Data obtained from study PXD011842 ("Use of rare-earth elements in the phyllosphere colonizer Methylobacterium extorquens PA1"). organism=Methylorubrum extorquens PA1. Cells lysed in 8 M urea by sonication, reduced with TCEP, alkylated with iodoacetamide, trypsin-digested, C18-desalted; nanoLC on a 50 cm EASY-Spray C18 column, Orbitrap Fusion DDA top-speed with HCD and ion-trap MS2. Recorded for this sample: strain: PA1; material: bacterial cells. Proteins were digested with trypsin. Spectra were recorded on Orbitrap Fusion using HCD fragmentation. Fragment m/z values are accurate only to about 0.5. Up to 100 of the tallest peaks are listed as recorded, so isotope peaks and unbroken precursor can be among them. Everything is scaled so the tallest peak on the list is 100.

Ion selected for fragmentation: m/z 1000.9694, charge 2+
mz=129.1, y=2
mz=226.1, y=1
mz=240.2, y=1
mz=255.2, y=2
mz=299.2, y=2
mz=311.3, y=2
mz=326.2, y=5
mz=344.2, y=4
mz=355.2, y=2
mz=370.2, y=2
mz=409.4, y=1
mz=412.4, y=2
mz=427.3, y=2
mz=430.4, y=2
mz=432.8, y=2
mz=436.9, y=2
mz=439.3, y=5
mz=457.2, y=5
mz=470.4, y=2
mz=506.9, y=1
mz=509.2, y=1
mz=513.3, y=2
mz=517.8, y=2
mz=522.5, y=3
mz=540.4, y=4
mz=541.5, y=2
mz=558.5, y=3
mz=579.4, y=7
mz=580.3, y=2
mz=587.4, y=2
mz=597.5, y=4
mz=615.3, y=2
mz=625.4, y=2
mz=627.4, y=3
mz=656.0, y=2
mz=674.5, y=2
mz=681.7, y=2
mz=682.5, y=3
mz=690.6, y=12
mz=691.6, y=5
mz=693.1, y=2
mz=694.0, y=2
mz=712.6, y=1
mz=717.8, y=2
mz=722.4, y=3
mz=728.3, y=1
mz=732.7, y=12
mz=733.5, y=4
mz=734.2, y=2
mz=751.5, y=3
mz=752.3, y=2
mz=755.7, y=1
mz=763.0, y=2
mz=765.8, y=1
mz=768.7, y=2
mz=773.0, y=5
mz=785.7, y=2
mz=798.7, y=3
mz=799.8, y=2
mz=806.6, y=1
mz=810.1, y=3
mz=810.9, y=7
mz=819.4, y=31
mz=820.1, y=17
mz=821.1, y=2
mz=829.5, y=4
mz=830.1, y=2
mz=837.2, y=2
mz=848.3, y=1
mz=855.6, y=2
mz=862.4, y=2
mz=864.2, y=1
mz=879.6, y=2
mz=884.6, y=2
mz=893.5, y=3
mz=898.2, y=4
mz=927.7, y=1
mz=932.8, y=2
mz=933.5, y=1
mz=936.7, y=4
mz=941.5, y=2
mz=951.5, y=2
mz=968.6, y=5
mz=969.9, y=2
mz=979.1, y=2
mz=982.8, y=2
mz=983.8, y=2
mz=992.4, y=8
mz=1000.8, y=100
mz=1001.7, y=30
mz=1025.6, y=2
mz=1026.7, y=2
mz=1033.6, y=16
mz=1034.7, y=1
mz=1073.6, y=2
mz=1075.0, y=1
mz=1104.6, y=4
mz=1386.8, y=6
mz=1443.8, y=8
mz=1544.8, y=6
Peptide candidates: {"AGAGSLTGPANAPGQGDTRDST": "99%"}
Mods: none
Molecular formula: C79H129N27O34
Backbone bonds with an ion: 12 of 21
Measured neutral mass: 1999.924 Da
Order not fixed by the main ion series: A1-G2, A3-S5, A10-N11, G14-Q15, G16-D17, T18-D20, S21-T22
Labelled peaks: [(129.1, "b2+"), (326.2, "b5-H2O+"), (344.2, "b5+"), (439.3, "b6-H2O+"), (457.2, "b6+"), (540.4, "b7-H2O+"), (541.5, "b7-H2O+ isotope"), (558.5, "b7+"), (579.4, "y5+"), (580.3, "y5+ isotope"), (587.4, "a8+"), (597.5, "b8-H2O+"), (615.3, "b8+"), (694.0, "y14++"), (712.6, "b9+"), (722.4, "y15++"), (751.5, "y7+"), (752.3, "y7+ isotope"), (773.0, "y16++"), (829.5, "y17++"), (862.4, "y8-NH3+"), (898.2, "b20++"), (936.7, "y9+"), (951.5, "b12-NH3+"), (968.6, "b12+"), (992.4, "precursor-H2O++"), (1033.6, "y10+"), (1034.7, "y10+ isotope"), (1104.6, "y11+"), (1386.8, "y14+"), (1443.8, "y15+"), (1544.8, "y16+")]